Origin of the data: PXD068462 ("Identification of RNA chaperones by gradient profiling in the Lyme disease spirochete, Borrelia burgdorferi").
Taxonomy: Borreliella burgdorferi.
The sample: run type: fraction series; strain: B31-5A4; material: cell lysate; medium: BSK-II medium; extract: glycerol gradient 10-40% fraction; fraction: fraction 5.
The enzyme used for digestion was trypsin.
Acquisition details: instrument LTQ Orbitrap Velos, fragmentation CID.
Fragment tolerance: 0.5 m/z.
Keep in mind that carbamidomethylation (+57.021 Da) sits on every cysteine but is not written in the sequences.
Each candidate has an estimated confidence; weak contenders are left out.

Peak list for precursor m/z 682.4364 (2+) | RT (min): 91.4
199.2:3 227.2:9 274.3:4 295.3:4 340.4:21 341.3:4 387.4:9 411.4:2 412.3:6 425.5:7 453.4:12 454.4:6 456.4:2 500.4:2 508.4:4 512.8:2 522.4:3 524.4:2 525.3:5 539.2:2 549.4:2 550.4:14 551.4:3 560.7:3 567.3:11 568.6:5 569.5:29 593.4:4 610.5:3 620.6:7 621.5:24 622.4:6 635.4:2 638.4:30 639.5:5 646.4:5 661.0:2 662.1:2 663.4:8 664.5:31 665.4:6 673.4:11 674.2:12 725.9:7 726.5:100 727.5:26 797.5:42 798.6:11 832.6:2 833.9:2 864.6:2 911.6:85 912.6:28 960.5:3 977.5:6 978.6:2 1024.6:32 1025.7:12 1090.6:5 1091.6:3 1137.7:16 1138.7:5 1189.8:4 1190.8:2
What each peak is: 199.2 a2 | 227.2 b2 | 274.3 y2 | 340.4 b3 | 387.4 y3 | 425.5 a4 | 453.4 b4 | 500.4 y4 | 549.4 b5-H2O | 550.4 b5-NH3 | 551.4 b5-NH3 isotope | 567.3 b5 | 569.5 y10^2+ | 610.5 a6 | 621.5 b6-NH3 | 622.4 b6-NH3 isotope | 638.4 b6 | 639.5 b6 isotope | 673.4 prec-H2O^2+ | 726.5 y6 | 727.5 y6 isotope | 797.5 y7 | 798.6 y7 isotope | 864.6 b8 | 911.6 y8 | 912.6 y8 isotope | 1024.6 y9 | 1025.7 y9 isotope | 1090.6 b10 | 1091.6 b10 isotope | 1137.7 y10 | 1138.7 y10 isotope | 1189.8 b11 | 1190.8 b11 isotope
Proposed sequence: LLLLNAPEIIVR
Match confidence: 0.99
Other possibilities: n/a
Modified residues: none | Share of listed intensity explained: 79% | Cleavages seen: 9 of 11 | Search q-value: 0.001 | Source protein: DNA-directed RNA polymerase subunit beta' (rpoC, O51349) | Protein positions: 271-282